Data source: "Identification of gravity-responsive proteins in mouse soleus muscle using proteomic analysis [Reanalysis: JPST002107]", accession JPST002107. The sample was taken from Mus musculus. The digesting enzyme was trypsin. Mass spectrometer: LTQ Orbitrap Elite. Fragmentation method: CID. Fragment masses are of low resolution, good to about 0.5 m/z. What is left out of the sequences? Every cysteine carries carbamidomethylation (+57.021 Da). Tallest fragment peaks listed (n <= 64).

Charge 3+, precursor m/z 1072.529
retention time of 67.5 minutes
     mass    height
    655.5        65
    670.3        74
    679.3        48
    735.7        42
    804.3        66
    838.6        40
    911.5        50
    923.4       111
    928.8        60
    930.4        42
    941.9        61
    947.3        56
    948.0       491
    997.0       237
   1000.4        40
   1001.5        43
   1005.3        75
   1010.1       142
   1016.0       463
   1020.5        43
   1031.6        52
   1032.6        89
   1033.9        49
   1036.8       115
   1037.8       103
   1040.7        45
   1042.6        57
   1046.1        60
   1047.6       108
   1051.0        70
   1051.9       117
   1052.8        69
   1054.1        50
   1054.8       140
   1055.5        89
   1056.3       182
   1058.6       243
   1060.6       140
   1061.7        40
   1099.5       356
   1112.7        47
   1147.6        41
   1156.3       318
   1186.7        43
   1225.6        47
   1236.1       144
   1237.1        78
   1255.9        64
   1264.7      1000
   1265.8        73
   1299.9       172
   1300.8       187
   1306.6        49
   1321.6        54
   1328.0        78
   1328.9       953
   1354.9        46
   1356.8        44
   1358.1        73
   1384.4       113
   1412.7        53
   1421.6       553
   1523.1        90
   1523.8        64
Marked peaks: 655.5 y6, 911.5 y8, 1058.6 y9, 1300.8 y11, 1056.3 y19^2, 1099.5 y20^2, 1156.3 y21^2, 1236.1 y22^2, 1264.7 y23^2, 1328.9 y25^2, 1421.6 y27^2, 1523.1 y29^2, 1016.0 y29^3, 1321.6 b14, 1000.4 b11-H2O, 1001.5 b11-NH3, 948.0 y17^2 or y27^3
Proposed peptide: GIGFGQGAGCLSTDTGEHLGLQ(+0.98)FQQSPKPAR
Conf.: moderate
Precursor neutral mass: 3214.565 Da